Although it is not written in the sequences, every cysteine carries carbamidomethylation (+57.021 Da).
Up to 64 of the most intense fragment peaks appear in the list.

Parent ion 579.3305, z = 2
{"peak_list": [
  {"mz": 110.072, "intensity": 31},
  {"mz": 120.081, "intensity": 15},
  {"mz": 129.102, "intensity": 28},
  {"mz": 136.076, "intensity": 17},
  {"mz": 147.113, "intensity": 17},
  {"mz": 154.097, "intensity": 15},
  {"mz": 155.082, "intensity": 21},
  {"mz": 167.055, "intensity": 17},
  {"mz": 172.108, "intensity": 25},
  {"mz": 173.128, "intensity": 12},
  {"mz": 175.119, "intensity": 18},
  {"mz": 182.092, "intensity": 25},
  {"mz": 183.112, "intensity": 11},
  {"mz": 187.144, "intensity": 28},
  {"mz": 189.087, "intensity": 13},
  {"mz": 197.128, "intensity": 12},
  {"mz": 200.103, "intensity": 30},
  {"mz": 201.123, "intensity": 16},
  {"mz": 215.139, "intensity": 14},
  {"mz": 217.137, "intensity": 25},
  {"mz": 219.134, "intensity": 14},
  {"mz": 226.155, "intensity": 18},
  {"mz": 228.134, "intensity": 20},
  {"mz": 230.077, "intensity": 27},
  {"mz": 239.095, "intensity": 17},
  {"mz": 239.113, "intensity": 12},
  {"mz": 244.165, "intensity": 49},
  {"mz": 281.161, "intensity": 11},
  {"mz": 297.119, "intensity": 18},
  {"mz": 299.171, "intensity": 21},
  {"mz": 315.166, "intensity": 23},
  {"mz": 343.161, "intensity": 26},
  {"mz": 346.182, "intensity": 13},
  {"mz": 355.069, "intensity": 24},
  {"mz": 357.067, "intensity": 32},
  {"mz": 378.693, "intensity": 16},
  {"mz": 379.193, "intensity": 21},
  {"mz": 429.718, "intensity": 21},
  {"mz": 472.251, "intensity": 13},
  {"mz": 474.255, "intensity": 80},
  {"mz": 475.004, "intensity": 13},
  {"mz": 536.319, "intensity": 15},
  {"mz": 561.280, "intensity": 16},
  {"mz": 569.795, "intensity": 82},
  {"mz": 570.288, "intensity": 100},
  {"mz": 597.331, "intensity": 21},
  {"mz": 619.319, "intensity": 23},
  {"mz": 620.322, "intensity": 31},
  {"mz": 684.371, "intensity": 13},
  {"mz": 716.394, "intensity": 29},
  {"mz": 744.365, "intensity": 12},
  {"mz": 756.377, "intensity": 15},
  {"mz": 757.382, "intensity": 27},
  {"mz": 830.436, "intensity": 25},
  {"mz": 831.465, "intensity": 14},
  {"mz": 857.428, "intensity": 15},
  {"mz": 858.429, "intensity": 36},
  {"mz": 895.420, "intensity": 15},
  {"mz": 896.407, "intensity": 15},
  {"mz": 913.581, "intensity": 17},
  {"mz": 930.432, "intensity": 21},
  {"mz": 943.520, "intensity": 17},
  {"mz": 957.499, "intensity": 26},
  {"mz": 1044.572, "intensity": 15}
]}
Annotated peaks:
147.113 → y1+ +K
830.436 → y8+
943.520 → y9+ +L
1044.572 → y10+ +T
215.139 → b2+ +IT
129.102 → y1-H2O+
197.128 → b2-H2O+
187.144 → a2+
Peptide candidates:
1) ITLSNTGPNLK (favoured, 75%)
2) LTLSGDVPTVR (outside chance, 15%)
The evidence is split between these peptides.

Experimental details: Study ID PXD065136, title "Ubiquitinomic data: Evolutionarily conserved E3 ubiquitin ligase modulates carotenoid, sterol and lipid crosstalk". The specimen is from Phaffia rhodozyma. Proteins were digested with trypsin. For these measurements the instrument was Q Exactive HF-X and fragmentation was done by HCD.